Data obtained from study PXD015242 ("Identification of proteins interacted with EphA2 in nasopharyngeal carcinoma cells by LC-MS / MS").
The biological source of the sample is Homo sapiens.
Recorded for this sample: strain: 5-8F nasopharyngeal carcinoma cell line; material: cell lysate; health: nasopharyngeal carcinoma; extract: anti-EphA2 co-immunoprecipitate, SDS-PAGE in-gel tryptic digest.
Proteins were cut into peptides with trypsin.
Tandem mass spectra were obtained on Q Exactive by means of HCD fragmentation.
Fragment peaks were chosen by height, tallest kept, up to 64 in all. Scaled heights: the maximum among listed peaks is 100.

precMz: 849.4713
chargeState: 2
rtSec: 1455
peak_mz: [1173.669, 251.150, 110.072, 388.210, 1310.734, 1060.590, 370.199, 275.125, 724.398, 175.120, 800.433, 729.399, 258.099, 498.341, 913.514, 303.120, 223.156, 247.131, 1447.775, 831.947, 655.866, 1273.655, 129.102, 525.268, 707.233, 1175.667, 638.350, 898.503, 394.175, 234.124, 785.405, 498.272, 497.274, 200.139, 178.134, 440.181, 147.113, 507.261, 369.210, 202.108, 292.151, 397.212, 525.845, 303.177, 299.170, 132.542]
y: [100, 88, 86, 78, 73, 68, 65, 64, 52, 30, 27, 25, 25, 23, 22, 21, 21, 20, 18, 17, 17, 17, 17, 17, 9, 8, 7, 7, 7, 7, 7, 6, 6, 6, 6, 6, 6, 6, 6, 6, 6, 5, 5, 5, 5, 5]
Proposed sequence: LHHHLFLAGLQQQR, probability 99%
Modified residues: none
Mass error: +0.4 ppm
Backbone bonds with an ion: 9 of 13
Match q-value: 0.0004
Protein match: Histone deacetylase 7 (HDAC7, Q8WUI4)
Observed mass: 1696.928 Da
Fragment assignments: 1173.669 = y10; 251.150 = b2; 110.072 = H immonium; 388.210 = b3; 1310.734 = y11; 1060.590 = y9; 370.199 = b3-18; 275.125 = int HH; 724.398 = y12^2; 175.120 = y1; 800.433 = y7; 729.399 = y6; 913.514 = y8; 223.156 = a2; 247.131 = int HH-28; 1447.775 = y12; 655.866 = y11^2; 525.268 = b4; 638.350 = b5; 898.503 = b7; 497.274 = a4; 507.261 = b4-18; 303.177 = y2; 299.170 = int GLQ